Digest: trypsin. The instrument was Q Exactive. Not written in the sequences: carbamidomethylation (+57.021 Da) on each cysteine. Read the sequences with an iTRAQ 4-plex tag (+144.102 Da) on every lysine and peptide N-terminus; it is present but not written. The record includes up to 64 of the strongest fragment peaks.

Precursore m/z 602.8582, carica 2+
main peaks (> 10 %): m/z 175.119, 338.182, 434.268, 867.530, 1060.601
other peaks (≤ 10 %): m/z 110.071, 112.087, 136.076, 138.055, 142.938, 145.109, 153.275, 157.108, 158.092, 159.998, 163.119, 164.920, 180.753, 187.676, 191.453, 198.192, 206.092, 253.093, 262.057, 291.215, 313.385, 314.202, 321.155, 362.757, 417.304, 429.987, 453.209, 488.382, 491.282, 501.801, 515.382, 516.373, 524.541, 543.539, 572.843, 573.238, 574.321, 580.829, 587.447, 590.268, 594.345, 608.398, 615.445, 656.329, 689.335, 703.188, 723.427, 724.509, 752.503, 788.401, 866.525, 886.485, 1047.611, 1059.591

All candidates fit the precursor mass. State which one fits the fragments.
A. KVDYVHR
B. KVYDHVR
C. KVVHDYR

C: KVVHDYR.

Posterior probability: 99%
Peak identities:
imm H: 110.071
imm R-NH3: 112.087
imm Y: 136.076
tag ion: 145.109
y(1)-H2O: 157.108
y(1)-NH3: 158.092
y(1): 175.119
int(HD): 253.093
y(2)-NH3: 321.155
y(2): 338.182
b(1): 417.304
b(5)++: 434.268
y(3): 453.209
a(2): 488.382
b(2): 516.373
y(4)-NH3: 573.238
a(3): 587.447
y(4): 590.268
precursor-NH3++: 594.345
b(3): 615.445
y(5): 689.335
a(4): 724.509
b(4): 752.503
y(6): 788.401
b(5): 867.530